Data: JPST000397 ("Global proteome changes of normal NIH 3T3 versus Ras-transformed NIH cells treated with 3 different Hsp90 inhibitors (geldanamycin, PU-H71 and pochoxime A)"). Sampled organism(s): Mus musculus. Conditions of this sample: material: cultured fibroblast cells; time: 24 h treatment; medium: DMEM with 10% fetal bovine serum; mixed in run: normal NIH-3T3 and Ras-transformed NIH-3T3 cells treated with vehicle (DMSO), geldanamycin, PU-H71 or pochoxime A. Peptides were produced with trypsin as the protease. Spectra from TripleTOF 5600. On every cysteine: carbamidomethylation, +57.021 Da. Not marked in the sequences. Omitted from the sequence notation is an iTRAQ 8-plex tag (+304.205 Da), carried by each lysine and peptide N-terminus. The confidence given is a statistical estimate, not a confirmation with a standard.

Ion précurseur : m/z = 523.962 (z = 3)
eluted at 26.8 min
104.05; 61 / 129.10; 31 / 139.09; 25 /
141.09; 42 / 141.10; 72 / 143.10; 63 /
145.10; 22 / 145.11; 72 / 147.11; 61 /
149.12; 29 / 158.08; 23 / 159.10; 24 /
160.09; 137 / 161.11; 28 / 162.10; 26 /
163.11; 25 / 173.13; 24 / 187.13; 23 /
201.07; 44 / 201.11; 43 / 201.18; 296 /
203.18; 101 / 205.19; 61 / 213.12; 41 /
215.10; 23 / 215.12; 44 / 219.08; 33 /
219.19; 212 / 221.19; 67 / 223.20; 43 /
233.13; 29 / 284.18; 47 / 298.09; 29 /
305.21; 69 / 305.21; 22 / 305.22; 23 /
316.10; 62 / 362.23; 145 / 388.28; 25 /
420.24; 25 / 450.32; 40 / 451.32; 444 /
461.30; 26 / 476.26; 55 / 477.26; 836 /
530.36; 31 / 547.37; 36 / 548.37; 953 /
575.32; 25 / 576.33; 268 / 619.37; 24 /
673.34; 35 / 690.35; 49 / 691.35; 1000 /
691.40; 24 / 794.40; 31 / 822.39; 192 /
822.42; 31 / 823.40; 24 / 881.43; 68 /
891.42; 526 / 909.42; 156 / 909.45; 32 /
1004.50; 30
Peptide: GDVDMSLPK
Certainty: 99%
Not ruled out: n/a
Formula: C54[13C]14H116N16[15N]2O21S
Calculated monoisotopic mass: 1568.8694 Da
Share of listed intensity explained: 67%
Bond coverage: 8 of 8
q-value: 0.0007
Protein match: AHNAK nucleoprotein (Ahnak, E9Q616)
Protein's organism: Mus musculus
Order not fixed by the main ion series: none
Explained peaks: 451.32 (y1) | 548.37 (y2) | 362.23 (b1) | 477.26 (b2) | 576.33 (b3) | 691.35 (b4) | 822.39 (b5) | 909.42 (b6) | 530.36 (y2-H2O) | 673.34 (b4-H2O) | 891.42 (b6-H2O) | 1004.50 (b7-H2O) | 794.40 (a5) | 881.43 (a6) | 215.10 (int(DV)) | 104.05 (imm M) | 305.21 (tag ion)